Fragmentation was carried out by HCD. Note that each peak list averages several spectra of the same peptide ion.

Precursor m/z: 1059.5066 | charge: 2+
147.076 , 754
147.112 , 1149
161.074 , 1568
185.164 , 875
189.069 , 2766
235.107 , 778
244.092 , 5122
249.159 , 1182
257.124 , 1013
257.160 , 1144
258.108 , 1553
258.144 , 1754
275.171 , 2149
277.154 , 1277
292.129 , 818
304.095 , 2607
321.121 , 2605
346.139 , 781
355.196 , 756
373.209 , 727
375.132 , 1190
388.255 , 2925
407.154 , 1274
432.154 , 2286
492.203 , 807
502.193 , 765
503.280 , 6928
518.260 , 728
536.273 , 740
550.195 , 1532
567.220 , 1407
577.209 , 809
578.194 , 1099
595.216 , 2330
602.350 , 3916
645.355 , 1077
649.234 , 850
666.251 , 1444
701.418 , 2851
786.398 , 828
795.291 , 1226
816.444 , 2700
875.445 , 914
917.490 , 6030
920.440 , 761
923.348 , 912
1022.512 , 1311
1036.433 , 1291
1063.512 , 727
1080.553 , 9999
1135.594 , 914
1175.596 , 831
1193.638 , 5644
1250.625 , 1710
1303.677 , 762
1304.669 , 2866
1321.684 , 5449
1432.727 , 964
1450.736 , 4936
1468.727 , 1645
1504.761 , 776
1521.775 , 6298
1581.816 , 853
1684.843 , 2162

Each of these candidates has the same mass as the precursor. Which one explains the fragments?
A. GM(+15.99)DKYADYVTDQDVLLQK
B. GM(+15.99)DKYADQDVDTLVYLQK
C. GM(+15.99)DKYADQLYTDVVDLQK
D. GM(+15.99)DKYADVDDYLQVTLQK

Answer: C

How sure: 98%
Ion assignments: y1 at 147.112; internal-YA at 235.107; internal-DQ at 244.092; internal-LY-CO at 249.159; y2-H2O at 257.160; y2-NH3 at 258.144; y2 at 275.171; internal-LY at 277.154; y3 at 388.255; y4 at 503.280; y5 at 602.350; y6 at 701.418; y7 at 816.444; y8 at 917.490; y9 at 1080.553; y10 at 1193.638; y11-H2O at 1303.677; y11-NH3 at 1304.669